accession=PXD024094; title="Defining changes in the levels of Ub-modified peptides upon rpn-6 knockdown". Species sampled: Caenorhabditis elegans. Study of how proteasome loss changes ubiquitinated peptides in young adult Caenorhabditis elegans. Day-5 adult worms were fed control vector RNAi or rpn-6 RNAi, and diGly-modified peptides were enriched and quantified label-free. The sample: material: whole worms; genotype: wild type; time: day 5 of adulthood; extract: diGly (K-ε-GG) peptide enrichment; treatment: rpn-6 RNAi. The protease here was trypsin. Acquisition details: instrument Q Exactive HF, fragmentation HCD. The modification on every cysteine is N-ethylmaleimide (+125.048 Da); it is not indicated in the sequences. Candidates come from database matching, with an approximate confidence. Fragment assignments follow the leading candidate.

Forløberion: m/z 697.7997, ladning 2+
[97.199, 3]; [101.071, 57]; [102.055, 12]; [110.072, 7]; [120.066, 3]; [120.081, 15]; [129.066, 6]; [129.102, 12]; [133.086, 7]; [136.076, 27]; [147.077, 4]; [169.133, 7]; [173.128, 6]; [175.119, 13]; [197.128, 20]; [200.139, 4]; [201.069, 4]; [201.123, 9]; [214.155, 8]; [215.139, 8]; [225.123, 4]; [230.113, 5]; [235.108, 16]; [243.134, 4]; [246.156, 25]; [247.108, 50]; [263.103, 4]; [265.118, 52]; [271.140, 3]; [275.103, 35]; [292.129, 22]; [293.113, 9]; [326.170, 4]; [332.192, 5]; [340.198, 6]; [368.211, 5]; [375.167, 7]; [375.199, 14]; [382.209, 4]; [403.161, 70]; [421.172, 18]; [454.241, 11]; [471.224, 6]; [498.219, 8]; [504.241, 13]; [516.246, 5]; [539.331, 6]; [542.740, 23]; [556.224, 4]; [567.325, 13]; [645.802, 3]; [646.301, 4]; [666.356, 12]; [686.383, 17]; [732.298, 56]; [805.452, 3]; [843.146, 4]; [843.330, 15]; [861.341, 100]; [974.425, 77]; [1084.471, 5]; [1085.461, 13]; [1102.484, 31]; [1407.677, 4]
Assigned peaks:
* 175.119 = y1 +R
* 246.156 = y2 +A
* 375.199 = y3 +E
* 504.241 = y4 +E
* 732.298 = y5 +C
* 861.341 = y6 +E
* 974.425 = y7 +I
* 1102.484 = y8 +Q
* 293.113 = b2 +EY
* 421.172 = b3 +Q
* 843.330 = y6-H2O
* 1084.471 = y8-H2O
* 1085.461 = y8-NH3
* 542.740 = y8-H2O^2
* 275.103 = b2-H2O
* 403.161 = b3-H2O
* 516.246 = b4-H2O
* 102.055 = a1
* 265.118 = a2
* 215.139 = int. IE-CO
* 225.123 = int. IE-H2O
* 243.134 = int. IE
* 292.129 = int. YQ
* 101.071 = imm Q
* 136.076 = imm Y
Peptide candidates:
* EYQIECEEAR [0.99]
Modified residues: only the fixed ones
Calculated mass: 1393.5820 Da
Precursor mass error: +2.0 ppm
Organism: Caenorhabditis elegans